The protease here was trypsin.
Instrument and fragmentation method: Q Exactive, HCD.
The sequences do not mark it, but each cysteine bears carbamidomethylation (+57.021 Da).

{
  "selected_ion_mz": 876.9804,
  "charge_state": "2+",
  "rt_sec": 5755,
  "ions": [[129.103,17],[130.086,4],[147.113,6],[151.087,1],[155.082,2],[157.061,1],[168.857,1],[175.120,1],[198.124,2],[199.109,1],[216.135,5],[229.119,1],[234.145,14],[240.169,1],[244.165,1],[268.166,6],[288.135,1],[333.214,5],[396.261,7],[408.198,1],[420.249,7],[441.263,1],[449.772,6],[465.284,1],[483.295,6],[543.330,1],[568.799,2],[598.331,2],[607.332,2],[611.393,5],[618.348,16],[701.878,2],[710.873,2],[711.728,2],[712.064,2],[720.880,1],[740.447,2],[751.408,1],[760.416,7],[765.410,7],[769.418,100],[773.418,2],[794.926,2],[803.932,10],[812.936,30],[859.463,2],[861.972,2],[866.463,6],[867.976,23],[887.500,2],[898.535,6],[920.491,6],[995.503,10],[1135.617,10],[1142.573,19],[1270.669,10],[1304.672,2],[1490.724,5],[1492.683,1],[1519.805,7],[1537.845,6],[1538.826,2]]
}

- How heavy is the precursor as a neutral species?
  First m/z − 1.00728, then × 2: 1751.946 Da.

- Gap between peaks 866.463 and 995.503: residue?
  That is a gap of 129.040, so it matches glutamate (E) (residue mass 129.043).

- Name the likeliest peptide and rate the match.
  KSPGLKFETFPTSVSK
Certainty: 99%

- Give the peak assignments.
  y1 147.113, y2 234.145, y3 333.214, y4 420.249, y6 618.348, y7 765.410, y8 866.463, y9 995.503, y10 1142.573, y11 1270.669, y14 1537.845, y14++ 769.418, y15++ 812.936, b2 216.135, b5 483.295, b6 611.393, b8 887.500, b10 1135.617, b13++ 710.873, b14 1519.805, b14++ 760.416, b15++ 803.932, y1-H2O 129.103, y1-NH3 130.086, b2-H2O 198.124, b2-NH3 199.109, b5-H2O 465.284, b7-H2O 740.447, b13-H2O++ 701.878, b14-H2O++ 751.408, b15-H2O++ 794.926, precursor-H2O++ 867.976, internal PG 155.082, internal PGL 268.166, internal PGLK 396.261, internal PGLKF 543.330

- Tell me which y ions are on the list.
  y1, y2, y3, y4, y6, y7, y8, y9, y10, y11, y14 and y15.